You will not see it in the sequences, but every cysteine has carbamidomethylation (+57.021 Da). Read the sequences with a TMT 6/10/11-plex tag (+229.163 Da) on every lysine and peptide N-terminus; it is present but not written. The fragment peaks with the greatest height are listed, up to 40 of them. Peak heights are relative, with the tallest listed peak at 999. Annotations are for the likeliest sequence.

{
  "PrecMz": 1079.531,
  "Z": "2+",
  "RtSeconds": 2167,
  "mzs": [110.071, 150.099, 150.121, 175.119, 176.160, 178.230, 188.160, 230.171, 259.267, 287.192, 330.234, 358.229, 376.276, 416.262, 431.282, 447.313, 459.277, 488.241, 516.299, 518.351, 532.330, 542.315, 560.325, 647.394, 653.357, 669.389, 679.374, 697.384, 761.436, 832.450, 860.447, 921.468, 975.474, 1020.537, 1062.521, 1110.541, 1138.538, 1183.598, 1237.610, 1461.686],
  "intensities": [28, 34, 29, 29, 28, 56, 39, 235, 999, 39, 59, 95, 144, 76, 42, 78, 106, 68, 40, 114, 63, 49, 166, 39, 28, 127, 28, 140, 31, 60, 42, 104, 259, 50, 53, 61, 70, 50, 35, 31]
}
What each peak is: 110.071 imm H, 230.171 tag ion, 287.192 b1, 330.234 a2, 358.229 b2, 376.276 y1, 431.282 a3, 447.313 y2, 459.277 b3, 488.241 b7^2, 518.351 y3, 532.330 a4, 542.315 b4-H2O, 560.325 b4, 647.394 y4, 669.389 a5, 679.374 b5-H2O, 697.384 b5, 761.436 y5, 832.450 a6, 860.447 b6, 921.468 y6, 975.474 b7, 1020.537 y7, 1110.541 a8, 1138.538 b8, 1183.598 y8, 1237.610 b9, 1461.686 y10
Ranking: {"GATTHYDYVCNEAAK": "99%"}
Molecular formula: C88[13C]8H146N22[15N]2O30S; Bonds covered: 14 of 14; Order taken from the database: none

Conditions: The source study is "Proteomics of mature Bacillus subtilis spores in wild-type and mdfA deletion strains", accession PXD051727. In terms of species, the sample is from Bacillus subtilis PY79. Conditions of this sample: strain: PY79; material: mature spores; extract: high pH reversed-phase peptide fraction; fraction: 2. Enzyme: trypsin. The data come from Orbitrap Fusion.